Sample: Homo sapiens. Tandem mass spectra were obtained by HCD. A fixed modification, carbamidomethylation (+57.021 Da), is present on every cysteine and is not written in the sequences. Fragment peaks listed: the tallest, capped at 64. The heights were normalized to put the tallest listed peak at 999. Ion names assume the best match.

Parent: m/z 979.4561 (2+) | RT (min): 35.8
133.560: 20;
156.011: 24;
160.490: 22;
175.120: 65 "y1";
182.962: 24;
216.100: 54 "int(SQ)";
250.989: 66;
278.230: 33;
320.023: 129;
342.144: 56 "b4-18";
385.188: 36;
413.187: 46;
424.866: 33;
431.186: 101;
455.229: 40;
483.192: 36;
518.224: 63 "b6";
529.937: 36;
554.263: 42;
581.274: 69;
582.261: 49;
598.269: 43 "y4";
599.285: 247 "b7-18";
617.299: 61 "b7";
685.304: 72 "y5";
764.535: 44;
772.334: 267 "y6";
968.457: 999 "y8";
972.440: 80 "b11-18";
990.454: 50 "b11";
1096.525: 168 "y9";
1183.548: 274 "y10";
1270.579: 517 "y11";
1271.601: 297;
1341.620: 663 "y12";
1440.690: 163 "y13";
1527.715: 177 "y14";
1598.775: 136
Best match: GSSQASVASSQPVSSEMYR, probability 0.99
Mods: none
Calculated mass: 1956.8847 Da
Protein match: Disabled homolog 2 (DAB2, P98082)
Species: Homo sapiens
Precursor neutral mass: 1956.898 Da
Residues the ladder does not order: G1-A5, P12-V13, E16-Y18